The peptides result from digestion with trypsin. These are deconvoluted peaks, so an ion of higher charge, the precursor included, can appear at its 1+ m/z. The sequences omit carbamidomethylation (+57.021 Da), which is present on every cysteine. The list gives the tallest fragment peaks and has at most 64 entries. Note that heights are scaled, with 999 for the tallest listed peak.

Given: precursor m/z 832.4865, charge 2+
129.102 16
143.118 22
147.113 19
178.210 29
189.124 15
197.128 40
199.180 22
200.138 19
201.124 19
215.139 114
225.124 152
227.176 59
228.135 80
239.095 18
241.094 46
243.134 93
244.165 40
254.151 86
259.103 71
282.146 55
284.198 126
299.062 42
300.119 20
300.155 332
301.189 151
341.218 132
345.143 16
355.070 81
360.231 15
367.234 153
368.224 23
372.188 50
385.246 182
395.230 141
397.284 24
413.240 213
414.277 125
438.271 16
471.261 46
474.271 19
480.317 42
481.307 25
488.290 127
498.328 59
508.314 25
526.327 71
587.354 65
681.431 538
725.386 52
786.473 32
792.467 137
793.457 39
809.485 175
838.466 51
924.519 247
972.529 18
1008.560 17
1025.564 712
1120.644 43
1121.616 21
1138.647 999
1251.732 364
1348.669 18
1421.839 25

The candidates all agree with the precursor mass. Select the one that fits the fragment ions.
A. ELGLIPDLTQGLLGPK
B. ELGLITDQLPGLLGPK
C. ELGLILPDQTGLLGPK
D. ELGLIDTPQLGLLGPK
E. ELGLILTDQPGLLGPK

E, peptide ELGLILTDQPGLLGPK.

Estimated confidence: confident, 99%
Peak identities:
1138.647,y11
1025.564,y10
681.431,y7
1251.732,y12
300.155,b3
924.519,y9
413.240,b4
385.246,a4
809.485,y8
225.124,b2-H2O
301.189,y3
395.230,b4-H2O
792.467,y8-NH3
341.218,internal GLLG
284.198,internal LGL
215.139,a2
243.134,b2
526.327,b5
498.328,a5
227.176,internal LI
282.146,b3-H2O
1120.644,y11-H2O
244.165,y2
508.314,b5-H2O
1421.839,y14
397.284,internal LGLI
199.180,internal LI-CO
1121.616,y11-NH3
147.113,y1
129.102,y1-H2O
345.143,internal TDQ
438.271,internal PGLLG